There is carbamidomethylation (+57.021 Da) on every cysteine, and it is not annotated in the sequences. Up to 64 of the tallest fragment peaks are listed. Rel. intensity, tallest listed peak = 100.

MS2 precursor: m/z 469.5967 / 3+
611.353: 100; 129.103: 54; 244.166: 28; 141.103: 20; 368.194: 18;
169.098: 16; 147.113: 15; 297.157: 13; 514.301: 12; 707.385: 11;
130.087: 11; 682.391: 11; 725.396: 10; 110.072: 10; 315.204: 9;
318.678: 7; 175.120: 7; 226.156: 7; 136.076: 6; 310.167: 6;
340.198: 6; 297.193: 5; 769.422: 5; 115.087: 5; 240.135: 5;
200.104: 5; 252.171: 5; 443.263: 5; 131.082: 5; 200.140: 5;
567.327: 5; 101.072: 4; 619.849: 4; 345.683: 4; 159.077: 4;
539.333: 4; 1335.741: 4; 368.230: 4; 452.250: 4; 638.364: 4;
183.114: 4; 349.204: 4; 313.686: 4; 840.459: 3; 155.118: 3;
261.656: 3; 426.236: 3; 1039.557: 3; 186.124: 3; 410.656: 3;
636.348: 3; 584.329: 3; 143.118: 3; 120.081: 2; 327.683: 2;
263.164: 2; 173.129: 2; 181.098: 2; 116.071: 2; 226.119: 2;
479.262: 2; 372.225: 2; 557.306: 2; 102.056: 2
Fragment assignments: 147.113 is y1 | 244.166 is y2 | 315.204 is y3 | 443.263 is y4 | 514.301 is y5 | 611.353 is y6 | 682.391 is y7 | 769.422 is y8 | 840.459 is y9 | 1039.557 is y11 | 584.329 is y12^2 | 619.849 is y13^2 | 1335.741 is y14 | 169.098 is b2 | 240.135 is b3 | 368.230 is b4 | 567.327 is b6 | 638.364 is b7 | 725.396 is b8 | 129.103 is y1-H2O | 130.087 is y1-NH3 | 226.156 is y2-H2O | 297.193 is y3-H2O | 426.236 is y4-NH3 | 707.385 is b8-H2O | 141.103 is a2 | 539.333 is a6 | 131.082 is internal-AS-CO | 159.077 is internal-AS | 200.104 is internal-AQ | 200.140 is internal-AK | 297.157 is internal-PAQ | 368.194 is internal-APAQ | 101.072 is imm Q
Peptide candidates:
1. APAKAQASAPAQAPK: 0.99
Modifications: none
Chemical formula: C61H103N19O19
Calculated monoisotopic mass: 1405.7678 Da
Precursor mass error: +0.4 ppm
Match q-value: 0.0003
Species: Mus musculus
Residues whose order the peaks leave open: A5-Q6

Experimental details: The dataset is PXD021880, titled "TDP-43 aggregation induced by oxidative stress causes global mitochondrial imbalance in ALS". Sampled organism(s): Mus musculus. Enzymatic digestion was performed using trypsin. Spectra were acquired on Q Exactive HF. Processing: isotope clusters collapsed and converted to charge 1; other peaks left as measured.